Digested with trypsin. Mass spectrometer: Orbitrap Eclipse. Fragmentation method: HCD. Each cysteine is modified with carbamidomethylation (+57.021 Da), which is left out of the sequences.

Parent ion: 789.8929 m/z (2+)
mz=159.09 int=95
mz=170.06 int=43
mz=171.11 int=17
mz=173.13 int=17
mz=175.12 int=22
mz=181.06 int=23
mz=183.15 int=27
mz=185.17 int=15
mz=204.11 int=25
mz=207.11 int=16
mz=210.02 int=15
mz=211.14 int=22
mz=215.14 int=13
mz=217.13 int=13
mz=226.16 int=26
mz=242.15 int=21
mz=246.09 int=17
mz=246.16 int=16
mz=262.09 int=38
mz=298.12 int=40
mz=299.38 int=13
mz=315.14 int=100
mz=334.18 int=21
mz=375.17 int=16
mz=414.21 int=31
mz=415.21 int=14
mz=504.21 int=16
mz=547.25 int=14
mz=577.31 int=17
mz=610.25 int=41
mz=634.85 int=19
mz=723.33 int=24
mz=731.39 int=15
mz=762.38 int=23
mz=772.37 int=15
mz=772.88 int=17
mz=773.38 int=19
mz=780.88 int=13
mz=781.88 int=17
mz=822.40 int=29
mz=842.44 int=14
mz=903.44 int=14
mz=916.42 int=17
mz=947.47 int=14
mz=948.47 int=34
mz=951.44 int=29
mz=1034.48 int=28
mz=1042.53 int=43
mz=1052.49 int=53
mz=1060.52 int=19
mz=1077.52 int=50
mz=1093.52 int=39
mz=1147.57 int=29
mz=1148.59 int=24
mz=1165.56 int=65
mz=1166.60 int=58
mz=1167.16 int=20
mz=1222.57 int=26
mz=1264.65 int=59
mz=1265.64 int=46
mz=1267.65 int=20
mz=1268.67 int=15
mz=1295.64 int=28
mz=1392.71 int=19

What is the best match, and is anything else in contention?
1. WQVLTEVLSCSEK (99%)

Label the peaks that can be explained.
[(159.09, "imm W"), (298.12, "b2-NH3"), (315.14, "b2"), (414.21, "b3"), (610.25, "y5"), (723.33, "y6"), (780.88, "precursor-H2O^2"), (822.40, "y7"), (951.44, "y8"), (1034.48, "y9-H2O"), (1052.49, "y9"), (1147.57, "y10-H2O"), (1165.56, "y10"), (1264.65, "y11"), (1392.71, "y12")]